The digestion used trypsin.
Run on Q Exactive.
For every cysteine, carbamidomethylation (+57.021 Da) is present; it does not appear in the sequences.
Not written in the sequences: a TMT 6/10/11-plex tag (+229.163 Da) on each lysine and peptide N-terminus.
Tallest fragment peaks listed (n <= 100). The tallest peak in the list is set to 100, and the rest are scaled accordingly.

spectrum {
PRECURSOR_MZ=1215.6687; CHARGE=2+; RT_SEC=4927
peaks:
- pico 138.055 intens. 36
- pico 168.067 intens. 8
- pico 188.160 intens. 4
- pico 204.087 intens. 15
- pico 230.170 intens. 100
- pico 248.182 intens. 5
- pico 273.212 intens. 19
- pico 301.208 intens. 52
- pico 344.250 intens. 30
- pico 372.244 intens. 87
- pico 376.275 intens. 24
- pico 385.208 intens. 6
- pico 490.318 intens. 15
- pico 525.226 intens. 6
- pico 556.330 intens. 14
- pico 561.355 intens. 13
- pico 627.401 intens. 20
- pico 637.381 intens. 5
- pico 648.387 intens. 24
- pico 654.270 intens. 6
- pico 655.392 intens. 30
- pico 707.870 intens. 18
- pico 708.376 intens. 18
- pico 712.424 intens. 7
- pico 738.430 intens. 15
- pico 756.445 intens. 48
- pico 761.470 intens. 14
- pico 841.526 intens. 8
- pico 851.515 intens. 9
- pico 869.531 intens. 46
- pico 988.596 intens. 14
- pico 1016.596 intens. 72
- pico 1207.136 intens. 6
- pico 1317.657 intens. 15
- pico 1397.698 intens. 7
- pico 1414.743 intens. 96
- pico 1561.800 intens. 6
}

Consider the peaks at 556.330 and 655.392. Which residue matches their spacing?
It works out to 99.062, which fits valine (V) (residue mass 99.068).

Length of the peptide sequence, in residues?
The peptide is 19 residues long.

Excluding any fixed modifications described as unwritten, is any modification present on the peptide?
No, none to report.

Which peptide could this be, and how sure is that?
AAPSVTLFPPSNEELSANK
Certainty: 99%

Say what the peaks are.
[(230.170, "cleaved tag"), (1414.743, "y11"), (372.244, "b2"), (1016.596, "b8"), (301.208, "b1"), (756.445, "b6"), (869.531, "b7"), (655.392, "b5"), (344.250, "a2"), (648.387, "y4"), (376.275, "y1"), (627.401, "a5"), (273.212, "a1"), (708.376, "y11^2 iso1"), (707.870, "y11^2"), (490.318, "y2"), (738.430, "b6-18"), (556.330, "b4"), (761.470, "y5"), (988.596, "a8"), (561.355, "y3"), (851.515, "b7-18"), (1397.698, "y11-17"), (1561.800, "y12"), (525.226, "int PPSNE"), (385.208, "int PSVT"), (654.270, "int PPSNEE"), (637.381, "b5-18")]